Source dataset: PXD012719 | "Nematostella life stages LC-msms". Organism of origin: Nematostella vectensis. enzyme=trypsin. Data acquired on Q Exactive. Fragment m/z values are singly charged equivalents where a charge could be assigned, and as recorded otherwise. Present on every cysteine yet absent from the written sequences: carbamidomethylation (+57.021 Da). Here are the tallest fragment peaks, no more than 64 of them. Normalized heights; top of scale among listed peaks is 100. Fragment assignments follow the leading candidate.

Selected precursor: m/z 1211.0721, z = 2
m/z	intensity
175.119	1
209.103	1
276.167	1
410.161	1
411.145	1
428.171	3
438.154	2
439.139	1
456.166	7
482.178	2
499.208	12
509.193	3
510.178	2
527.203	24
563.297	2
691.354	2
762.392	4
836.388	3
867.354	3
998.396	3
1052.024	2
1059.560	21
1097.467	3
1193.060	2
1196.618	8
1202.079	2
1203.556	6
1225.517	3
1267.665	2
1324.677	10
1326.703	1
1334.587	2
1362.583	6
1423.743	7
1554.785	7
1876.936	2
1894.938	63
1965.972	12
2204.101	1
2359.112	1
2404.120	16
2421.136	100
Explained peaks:
y1: 175.12
internal HA: 209.10
y2: 276.17
a4: 428.17
b4-H2O: 438.15
b4: 456.17
a5: 499.21
b5-H2O: 509.19
b5: 527.20
y5: 563.30
y6: 691.35
y7: 762.39
b8: 867.35
b9: 998.40
y20^2+: 1052.02
y10: 1059.56
b10: 1097.47
y11: 1196.62
b12: 1225.52
y12: 1267.67
y13: 1324.68
a13: 1334.59
b13: 1362.58
y14: 1423.74
y15: 1554.79
y18-H2O: 1876.94
y18: 1894.94
y19: 1965.97
y21: 2204.10
parent: 2421.14
Match: CGTHAPGWMVGAHPTVAQGMVTR, 0.99
Mods: only the fixed ones
Formula: C103H161N33O29S3
Calculated mass: 2420.1300 Da
Error: -0.1 ppm
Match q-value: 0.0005